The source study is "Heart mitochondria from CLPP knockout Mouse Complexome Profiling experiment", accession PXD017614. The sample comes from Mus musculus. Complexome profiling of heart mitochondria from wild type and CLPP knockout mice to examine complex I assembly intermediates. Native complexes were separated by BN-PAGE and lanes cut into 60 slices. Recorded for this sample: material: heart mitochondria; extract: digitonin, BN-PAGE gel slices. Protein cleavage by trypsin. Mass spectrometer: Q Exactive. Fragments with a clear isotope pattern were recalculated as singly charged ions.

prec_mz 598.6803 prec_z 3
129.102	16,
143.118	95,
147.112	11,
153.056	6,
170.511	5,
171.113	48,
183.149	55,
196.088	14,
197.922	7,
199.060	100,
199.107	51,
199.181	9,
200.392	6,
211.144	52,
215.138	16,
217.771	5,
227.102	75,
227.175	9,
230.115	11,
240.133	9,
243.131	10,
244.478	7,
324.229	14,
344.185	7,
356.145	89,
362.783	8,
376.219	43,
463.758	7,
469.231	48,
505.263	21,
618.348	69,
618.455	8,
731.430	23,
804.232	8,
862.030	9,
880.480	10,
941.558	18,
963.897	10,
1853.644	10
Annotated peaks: 147.112 -> y1 | 376.219 -> y3 | 505.263 -> y4 | 618.348 -> y5 | 731.430 -> y6 | 941.558 -> y8 | 171.113 -> b2 | 129.102 -> y1-H2O | 143.118 -> a2 | 324.229 -> internal-LLP | 356.145 -> internal-PEE | 469.231 -> internal-LPEE
What it could be:
1. GLLPEELTPLILETQK [probable, 90%]
Formula: C82H140N18O26
Explained intensity: 49%
Bonds covered: 7 of 15
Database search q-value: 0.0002
Protein: Electron transfer flavoprotein subunit alpha, mitochondrial (Etfa, Q99LC5)
Protein's organism: Mus musculus
Observed mass: 1793.019 Da